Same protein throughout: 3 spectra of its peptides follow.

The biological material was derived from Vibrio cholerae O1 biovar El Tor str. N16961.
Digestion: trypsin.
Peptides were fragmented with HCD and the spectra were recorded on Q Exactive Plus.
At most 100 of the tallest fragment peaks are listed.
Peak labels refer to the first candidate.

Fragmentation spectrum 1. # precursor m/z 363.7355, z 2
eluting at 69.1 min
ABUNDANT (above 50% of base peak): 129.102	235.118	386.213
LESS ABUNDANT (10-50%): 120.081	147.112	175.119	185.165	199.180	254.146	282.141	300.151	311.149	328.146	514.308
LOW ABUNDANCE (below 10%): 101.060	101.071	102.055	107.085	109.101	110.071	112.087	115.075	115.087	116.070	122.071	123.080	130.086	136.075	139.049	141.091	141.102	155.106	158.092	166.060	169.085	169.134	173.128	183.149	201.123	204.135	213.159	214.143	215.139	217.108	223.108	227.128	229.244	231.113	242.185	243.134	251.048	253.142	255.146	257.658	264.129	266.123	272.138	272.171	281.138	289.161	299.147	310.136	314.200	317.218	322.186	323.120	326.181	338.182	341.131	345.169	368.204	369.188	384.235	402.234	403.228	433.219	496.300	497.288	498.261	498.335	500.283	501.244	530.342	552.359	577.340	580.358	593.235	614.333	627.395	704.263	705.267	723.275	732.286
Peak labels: 175.119 y(1), 289.161 y(3), 386.213 y(4), 514.308 y(5), 257.658 y(5)++, 627.395 y(6), 314.200 y(6)++, 213.159 b(2), 158.092 y(1)-NH3, 272.138 y(3)-NH3, 368.204 y(4)-H2O, 369.188 y(4)-NH3, 185.165 a(2), 112.087 immonium R-NH3
Rank 1: VLKPGGR
Probability correct: 0.99

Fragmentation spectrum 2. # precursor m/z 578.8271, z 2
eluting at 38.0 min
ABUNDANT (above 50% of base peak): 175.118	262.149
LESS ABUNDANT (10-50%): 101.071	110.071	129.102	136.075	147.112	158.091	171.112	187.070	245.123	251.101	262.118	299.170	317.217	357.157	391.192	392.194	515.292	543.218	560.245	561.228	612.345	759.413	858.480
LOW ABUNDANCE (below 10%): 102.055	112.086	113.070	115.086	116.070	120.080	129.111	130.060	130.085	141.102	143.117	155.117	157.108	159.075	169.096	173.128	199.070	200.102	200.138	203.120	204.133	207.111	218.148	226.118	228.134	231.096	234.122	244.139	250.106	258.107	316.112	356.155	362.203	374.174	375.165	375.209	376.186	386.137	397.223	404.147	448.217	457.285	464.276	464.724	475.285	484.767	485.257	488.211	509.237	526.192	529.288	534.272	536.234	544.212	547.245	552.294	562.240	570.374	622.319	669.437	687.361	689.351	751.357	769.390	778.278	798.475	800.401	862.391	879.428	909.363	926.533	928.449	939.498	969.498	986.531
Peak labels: 147.112 y(1), 218.148 y(2), 475.285 y(5), 612.345 y(6), 759.413 y(7), 858.480 y(8), 986.531 y(9), 529.288 y(10)++, 171.112 b(2), 299.170 b(3), 769.390 b(7), 939.498 b(9), 129.102 y(1)-H2O, 130.085 y(1)-NH3, 200.138 y(2)-H2O, 969.498 y(9)-NH3, 484.767 y(9)-H2O++, 485.257 y(9)-NH3++, 143.117 a(2), 101.071 immonium Q, 110.071 immonium H, 120.080 immonium F
Rank 1: VAQVFHSVAAK
Probability correct: 0.98

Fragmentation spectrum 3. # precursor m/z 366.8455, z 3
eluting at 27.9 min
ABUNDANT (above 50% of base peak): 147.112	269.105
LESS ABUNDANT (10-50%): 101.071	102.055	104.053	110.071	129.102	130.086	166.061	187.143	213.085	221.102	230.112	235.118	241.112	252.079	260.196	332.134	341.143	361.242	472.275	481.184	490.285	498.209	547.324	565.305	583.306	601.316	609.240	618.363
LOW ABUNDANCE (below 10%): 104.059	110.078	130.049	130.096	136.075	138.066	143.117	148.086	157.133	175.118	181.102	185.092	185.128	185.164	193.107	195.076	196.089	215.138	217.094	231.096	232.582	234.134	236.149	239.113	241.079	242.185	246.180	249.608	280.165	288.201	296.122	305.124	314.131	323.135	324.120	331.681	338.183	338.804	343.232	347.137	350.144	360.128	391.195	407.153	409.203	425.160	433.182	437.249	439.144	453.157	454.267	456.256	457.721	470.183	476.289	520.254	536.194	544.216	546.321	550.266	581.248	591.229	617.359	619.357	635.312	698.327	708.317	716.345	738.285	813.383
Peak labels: 147.112 y(1), 260.196 y(2), 361.242 y(3), 490.285 y(4), 269.105 b(2), 481.184 b(4), 609.240 b(5), 305.124 b(5)++, 738.285 b(6), 129.102 y(1)-H2O, 130.086 y(1)-NH3, 242.185 y(2)-H2O, 343.232 y(3)-H2O, 472.275 y(4)-H2O, 601.316 y(5)-NH3, 716.345 y(6)-NH3, 591.229 b(5)-H2O, 296.122 b(5)-H2O++, 241.112 a(2), 581.248 a(5), 185.092 internal PD-CO, 187.143 internal TL-CO, 213.085 internal PD, 215.138 internal TL, 231.096 internal ET, 235.118 internal HP, 341.143 internal PDQ, 350.144 internal HPD, 470.183 internal PDQE, 101.071 immonium Q, 102.055 immonium E, 104.053 immonium M, 110.071 immonium H
Rank 1: MHPDQETLK
Probability correct: 0.99

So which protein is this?
Ubiquinone/menaquinone biosynthesis C-methyltransferase UbiE (ubiE, Q9KVQ6).

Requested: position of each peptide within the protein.
VAQVFHSVAAK (34-44), VLKPGGR (168-174), MHPDQETLK (223-231).

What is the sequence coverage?
Coverage: 27 of 260 residues, 10%.